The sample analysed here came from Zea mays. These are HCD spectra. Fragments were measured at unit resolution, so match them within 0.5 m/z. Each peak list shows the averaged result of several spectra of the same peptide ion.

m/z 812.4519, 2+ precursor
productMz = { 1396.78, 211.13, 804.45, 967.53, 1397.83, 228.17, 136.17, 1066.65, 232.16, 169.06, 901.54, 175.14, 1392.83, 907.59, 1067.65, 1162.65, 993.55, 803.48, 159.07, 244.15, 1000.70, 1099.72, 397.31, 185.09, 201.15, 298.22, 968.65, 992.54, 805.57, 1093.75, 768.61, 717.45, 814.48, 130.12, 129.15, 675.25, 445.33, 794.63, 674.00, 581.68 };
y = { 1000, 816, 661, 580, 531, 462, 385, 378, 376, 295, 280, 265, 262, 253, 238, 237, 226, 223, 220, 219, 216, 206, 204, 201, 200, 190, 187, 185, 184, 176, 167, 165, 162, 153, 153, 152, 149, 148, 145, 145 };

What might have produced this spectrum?
ARPAEVVALWVAEGR
Match confidence: secure

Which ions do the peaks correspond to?
159.07 imm. W | 175.14 y1+ | 211.13 b2-NH3+ | 228.17 b2+ | 232.16 y2+ | 717.45 y6+ | 794.63 b8+ | 803.48 precursor-H2O++ | 901.54 y8+ | 907.59 b9+ | 1000.70 y9+ | 1093.75 b10+ | 1099.72 y10+ | 1392.83 b13+ | 1396.78 y13+ | 1397.83 y13+ isotope

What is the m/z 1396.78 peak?
m/z 1396.78 is assigned as y13+, that is, the last 13 residues (PAEVVALWVAEGR), charge 1+.